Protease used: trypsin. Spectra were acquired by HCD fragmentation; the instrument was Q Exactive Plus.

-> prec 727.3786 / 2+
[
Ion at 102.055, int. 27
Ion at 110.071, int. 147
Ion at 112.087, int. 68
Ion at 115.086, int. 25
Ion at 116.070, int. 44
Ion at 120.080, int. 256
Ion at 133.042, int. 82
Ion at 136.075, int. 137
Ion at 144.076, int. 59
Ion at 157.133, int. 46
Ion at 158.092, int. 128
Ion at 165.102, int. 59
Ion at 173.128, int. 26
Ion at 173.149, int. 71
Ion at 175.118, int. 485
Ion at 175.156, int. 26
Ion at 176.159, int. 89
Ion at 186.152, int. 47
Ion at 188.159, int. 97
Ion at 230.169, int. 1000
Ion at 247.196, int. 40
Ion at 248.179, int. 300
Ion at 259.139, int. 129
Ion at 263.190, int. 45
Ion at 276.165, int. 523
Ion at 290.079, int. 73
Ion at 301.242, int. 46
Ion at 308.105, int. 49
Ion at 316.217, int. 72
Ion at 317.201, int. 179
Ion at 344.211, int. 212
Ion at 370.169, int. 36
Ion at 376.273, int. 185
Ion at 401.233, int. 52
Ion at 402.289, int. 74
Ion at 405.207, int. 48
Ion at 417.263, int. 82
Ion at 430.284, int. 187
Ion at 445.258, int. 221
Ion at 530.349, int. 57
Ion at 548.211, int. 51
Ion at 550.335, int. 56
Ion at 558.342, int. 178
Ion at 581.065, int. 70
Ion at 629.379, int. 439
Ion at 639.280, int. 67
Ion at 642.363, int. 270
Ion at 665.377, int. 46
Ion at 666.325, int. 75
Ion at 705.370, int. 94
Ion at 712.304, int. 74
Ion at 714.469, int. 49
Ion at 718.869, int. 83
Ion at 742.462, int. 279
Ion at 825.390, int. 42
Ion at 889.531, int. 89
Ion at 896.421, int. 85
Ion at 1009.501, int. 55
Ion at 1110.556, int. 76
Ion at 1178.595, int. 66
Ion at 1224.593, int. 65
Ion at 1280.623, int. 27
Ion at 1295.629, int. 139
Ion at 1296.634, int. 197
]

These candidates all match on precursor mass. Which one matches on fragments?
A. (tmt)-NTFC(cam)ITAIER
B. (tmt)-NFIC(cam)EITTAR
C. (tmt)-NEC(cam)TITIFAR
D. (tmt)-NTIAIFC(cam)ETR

Option D. Matches (b and y ions) = 5 for A, 3 for B, 3 for C and 15 for D.

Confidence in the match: high
Ions assigned:
102.055: E immonium
112.087: R-NH3 immonium
120.080: F immonium
133.042: C(cam) immonium
158.092: y1-NH3
175.118: y1
230.169: cleaved tag
259.139: y2-NH3
276.165: y2
290.079: int C(cam)E
308.105: int FC(cam)
316.217: a1
344.211: b1
405.207: y3
417.263: a2
445.258: b2
530.349: a3
548.211: y4-NH3
558.342: b3
629.379: b4
712.304: y5
714.469: a5
718.869: prec-NH3 2+
742.462: b5
825.390: y6
889.531: b6
896.421: y7
1009.501: y8
1110.556: y9
1178.595: b8